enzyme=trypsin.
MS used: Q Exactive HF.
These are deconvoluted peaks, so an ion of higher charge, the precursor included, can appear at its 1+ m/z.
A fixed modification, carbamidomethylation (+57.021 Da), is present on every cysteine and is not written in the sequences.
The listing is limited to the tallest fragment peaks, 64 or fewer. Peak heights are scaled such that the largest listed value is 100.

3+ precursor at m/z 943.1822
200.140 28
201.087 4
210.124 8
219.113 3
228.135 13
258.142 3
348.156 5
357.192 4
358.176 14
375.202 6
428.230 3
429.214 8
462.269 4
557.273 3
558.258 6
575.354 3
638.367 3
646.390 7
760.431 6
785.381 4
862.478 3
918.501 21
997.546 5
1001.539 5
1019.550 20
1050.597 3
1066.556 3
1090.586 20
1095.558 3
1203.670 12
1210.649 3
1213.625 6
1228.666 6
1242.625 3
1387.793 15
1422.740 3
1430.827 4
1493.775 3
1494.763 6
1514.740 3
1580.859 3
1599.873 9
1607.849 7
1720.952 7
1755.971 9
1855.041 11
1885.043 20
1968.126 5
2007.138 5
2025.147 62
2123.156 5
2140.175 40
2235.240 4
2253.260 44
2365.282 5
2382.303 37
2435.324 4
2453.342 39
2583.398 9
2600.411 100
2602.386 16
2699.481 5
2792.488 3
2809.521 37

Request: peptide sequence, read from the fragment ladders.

Precursor m/z 943.1822, charge 3+, neutral mass 2826.525 Da.

y ladder, read from the C-terminal end, beginning with water plus a proton (19.018):
y? 462.269: +443.251 = residues left unassigned
y? 575.354: +113.085 = L/I
y? 646.390: +71.036 = A
y? 760.431: +114.041 = N
y? 918.501: +158.070 = a gap (could be A + S, or G + T, in either order)
y? 1019.550: +101.049 = T
y? 1090.586: +71.036 = A
y? 1203.670: +113.084 = L/I
y? 1387.793: +184.123 = a gap (could be A + L/I, in either order)
y? 1599.873: +212.080 = a gap (could be D + P, in either order)
y? 1755.971: +156.098 = R
y? 1855.041: +99.070 = V
y? 1968.126: +113.085 = L/I
y? 2025.147: +57.021 = G
y? 2140.175: +115.028 = D
y? 2253.260: +113.085 = L/I
y? 2382.303: +129.043 = E
y? 2600.411: +218.108 = a gap (could be A + F, in either order)
y? 2699.481: +99.070 = V
What remains between the final y ion and the whole peptide (MH+)? 128.05 = Q

From the N-terminus, the b series, with one proton (1.007) as its origin:
b2 228.135: +227.128 = a gap (could be A + R, or L/I + N, or Q + V, in either order)
b3 375.202: +147.067 = F
b? 1228.666: +853.464 = residues left unassigned

The complement of y 2382.303 lies 71.03 from b 375.202: A

The steps fix QVFAELDGLVR<212.080><184.123>LAT<158.070>NAL<443.251>, where a mass stands for residues that they leave open. I and L are not distinguished.

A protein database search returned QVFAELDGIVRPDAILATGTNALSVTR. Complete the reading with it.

212.080 Da is PD, whose residues add up to 212.080.
184.123 Da is AI, whose residues add up to 184.121.
158.070 Da is GT, whose residues add up to 158.069.
443.251 Da is SVTR, whose residues add up to 443.249.
The whole peptide comes to 2826.524 Da, against 2826.525 measured.

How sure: 99%
Peak identities:
200.140	a2+
201.087	internal AE
210.124	b2-H2O+
219.113	internal FA
228.135	b2+
348.156	internal FAE
357.192	b3-H2O+
358.176	b3-NH3+
375.202	b3+
428.230	b4-H2O+
429.214	b4-NH3+
462.269	y4+
557.273	b5-H2O+
558.258	b5-NH3+
575.354	y5+
646.390	y6+
760.431	y7+
785.381	b7-H2O+
918.501	y9+
1001.539	y10-H2O+
1019.550	y10+
1090.586	y11+
1203.670	y12+
1210.649	b11-H2O+
1228.666	b11+
1387.793	y14+
1422.740	b13-H2O+
1493.775	b14-H2O+
1494.763	b14-NH3+
1599.873	y16+
1607.849	b15-NH3+
1755.971	y17+
1855.041	y18+
1968.126	y19+
2007.138	y20-H2O+
2025.147	y20+
2123.156	y21-NH3+
2140.175	y21+
2235.240	y22-H2O+
2253.260	y22+
2365.282	y23-NH3+
2382.303	y23+
2583.398	y25-NH3+
2600.411	y25+
2699.481	y26+